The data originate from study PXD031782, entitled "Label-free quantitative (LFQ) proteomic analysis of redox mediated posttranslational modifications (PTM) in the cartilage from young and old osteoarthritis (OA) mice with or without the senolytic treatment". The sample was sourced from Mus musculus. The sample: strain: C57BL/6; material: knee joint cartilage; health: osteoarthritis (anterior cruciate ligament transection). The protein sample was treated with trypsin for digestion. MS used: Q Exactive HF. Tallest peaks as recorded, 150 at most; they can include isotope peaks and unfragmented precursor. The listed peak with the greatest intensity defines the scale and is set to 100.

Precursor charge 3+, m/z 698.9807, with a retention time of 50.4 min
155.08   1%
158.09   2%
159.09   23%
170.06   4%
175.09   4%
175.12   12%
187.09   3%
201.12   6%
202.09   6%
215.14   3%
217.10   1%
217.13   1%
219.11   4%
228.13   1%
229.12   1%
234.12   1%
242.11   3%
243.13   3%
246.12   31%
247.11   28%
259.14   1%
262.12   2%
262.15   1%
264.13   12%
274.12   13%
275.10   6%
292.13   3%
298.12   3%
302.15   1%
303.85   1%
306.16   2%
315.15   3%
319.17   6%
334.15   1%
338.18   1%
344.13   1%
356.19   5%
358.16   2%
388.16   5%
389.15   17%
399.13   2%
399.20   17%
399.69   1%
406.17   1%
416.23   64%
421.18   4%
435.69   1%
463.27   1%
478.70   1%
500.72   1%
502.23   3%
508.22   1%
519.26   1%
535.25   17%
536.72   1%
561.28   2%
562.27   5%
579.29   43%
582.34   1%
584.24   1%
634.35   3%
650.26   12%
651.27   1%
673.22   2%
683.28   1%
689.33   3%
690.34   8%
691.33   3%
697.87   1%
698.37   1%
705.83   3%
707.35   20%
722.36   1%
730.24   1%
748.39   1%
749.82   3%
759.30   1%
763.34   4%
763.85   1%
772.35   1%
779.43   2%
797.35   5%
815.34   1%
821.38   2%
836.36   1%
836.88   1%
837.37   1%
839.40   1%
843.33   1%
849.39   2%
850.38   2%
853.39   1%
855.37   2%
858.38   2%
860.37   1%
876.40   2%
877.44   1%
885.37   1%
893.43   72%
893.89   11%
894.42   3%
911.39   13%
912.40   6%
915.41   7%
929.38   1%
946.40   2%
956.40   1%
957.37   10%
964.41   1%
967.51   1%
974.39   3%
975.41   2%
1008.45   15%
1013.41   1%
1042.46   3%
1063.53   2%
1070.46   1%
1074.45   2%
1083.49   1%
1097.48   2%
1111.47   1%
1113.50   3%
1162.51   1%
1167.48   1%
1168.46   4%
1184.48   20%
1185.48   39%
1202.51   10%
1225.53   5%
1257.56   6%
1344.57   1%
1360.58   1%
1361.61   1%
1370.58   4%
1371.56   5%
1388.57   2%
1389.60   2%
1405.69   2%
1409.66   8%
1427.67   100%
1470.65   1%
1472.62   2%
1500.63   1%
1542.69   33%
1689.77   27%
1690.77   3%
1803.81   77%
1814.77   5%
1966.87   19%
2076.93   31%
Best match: QYNFDGLNLDWQYPGSR plus a sodium ion in place of a proton (+21.982 Da), site not determined [90%]
Measured neutral mass: 2093.920 Da
Fragment ions: 155.08 internal PG, 158.09 y1-NH3+, 159.09 immonium W, 175.12 y1+, 201.12 internal LD-CO, 228.13 internal LN, 229.12 internal LD, 234.12 internal NF-CO, 242.11 internal PGS, 262.12 internal NF, 262.15 y2+, 264.13 a2+, 274.12 b2-H2O+, 292.13 b2+, 302.15 y3-NH3+, 315.15 internal WQ, 319.17 y3+, 388.16 b3-H2O+, 389.15 b3-NH3+, 399.20 y4-NH3+, 406.17 b3+, 416.23 y4+, 579.29 y5+, 673.22 b5-NH3+, 689.33 y6-H2O+, 707.35 y6+, 730.24 b6-NH3+, 763.34 y13-NH3++, 843.33 b7-NH3+, 876.40 y7-NH3+, 893.43 y7+, 893.89 y15-NH3++, 894.42 y7+ M+1, 946.40 a8+, 957.37 b8-NH3+, 974.39 b8+, 1008.45 y8+, 1070.46 b9-NH3+, 1185.48 b10-NH3+, 1202.51 b10+, 1370.58 b11-H2O+, 1371.56 b11-NH3+, 1405.69 y12+, 1542.69 y13+, 1689.77 y14+, 1690.77 y14+ M+1, 1803.81 y15+, 1966.87 y16+